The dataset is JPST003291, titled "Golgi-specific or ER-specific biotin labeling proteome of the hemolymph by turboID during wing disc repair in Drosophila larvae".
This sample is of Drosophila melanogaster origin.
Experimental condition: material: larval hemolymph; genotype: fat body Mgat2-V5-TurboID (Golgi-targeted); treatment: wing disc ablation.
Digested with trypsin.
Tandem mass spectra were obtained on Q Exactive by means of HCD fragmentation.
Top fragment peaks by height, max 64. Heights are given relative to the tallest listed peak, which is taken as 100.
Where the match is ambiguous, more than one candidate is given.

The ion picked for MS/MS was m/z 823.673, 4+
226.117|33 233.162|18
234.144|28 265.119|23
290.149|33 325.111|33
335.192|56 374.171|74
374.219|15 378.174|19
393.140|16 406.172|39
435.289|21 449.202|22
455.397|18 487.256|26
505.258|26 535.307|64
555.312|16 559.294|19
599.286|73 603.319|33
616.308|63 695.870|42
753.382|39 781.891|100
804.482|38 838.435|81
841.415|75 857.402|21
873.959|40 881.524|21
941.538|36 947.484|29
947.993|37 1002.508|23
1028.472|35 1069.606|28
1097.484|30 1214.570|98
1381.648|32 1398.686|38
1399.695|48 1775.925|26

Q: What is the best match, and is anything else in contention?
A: AYGNPLPQPFEIAFALGDYSAQHAVVSITSK
Probability correct: 0.99

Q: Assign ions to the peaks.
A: y(2) 234.144, y(3) 335.192, y(5) 535.307, y(8) 804.482, y(9) 941.538, y(10) 1069.606, y(13)(2+) 695.870, y(14)(2+) 753.382, y(15)(2+) 781.891, y(16)(2+) 838.435, y(16)(3+) 559.294, y(17)(2+) 873.959, y(18)(2+) 947.484, b(4) 406.172, b(6) 616.308, b(8) 841.415, b(11) 1214.570, b(13) 1398.686, b(6)-NH3 599.286, a(4) 378.174, PQ internal 226.117, AFA internal 290.149, PFE internal 374.171, LGDY internal 449.202, PFEI internal 487.256, y(18)(2+)+i 947.993, b(13)+i 1399.695

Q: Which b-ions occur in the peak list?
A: b4, b6, b8, b11 and b13.

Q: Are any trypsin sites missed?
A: No site was missed.

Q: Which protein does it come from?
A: Apolipophorins (apolpp, Q9V496), residues 1634 to 1664.